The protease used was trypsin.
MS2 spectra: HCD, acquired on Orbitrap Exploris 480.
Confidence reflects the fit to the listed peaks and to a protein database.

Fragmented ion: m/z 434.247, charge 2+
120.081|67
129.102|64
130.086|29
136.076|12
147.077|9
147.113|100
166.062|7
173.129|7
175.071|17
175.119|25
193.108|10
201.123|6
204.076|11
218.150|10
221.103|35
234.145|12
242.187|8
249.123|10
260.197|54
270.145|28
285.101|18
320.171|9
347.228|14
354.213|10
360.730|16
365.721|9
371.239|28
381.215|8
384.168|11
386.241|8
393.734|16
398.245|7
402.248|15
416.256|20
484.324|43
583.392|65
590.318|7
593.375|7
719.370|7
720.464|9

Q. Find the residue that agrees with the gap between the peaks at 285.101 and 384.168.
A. With a residue mass of 99.068, valine (V) matches the gap of 99.067.

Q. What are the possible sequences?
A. M[Oxidation]HVIPVR (99%)

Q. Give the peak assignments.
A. y1 175.119, y3 371.239, y4 484.324, y5 583.392, y6++ 360.730, b2 285.101, b3 384.168, y3-NH3 354.213, b2-CH4SO 221.103, b3-CH4SO 320.171, parent-CH4SO++ 402.248

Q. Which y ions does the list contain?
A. y1, y3, y4, y5 and y6.